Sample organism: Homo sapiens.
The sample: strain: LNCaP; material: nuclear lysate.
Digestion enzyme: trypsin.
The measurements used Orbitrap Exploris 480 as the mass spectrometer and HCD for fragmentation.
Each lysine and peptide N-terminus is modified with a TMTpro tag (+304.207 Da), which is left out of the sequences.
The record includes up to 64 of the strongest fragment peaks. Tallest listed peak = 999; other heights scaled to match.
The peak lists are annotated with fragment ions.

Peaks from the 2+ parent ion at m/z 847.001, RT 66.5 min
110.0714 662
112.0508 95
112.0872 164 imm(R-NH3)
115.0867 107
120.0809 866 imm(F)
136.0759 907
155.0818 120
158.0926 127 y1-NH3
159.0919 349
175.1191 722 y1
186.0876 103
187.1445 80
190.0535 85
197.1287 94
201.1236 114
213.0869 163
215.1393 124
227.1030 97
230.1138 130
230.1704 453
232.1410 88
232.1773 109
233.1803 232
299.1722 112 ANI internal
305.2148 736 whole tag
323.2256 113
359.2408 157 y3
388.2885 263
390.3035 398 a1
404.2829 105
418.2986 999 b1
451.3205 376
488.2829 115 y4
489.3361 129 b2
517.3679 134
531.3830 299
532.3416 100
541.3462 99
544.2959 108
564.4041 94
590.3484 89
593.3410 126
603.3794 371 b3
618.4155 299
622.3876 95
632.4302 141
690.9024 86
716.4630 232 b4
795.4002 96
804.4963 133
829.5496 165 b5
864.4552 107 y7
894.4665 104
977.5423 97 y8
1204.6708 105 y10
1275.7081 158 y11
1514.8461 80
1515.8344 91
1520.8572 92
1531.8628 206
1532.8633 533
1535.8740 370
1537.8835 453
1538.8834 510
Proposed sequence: LANILFTQELAR
Probability correct: 99%
Formula: C71[13C]7H130N18[15N]2O21 | Monoisotopic mass: 1691.9895 Da | Intensity explained: 38% | Bond coverage: 8 of 11 | Protein match: Retinol dehydrogenase 11 (RDH11, Q8TC12) | Protein's organism: Homo sapiens | Order not shown by the fragments: F6-Q8, L10-A11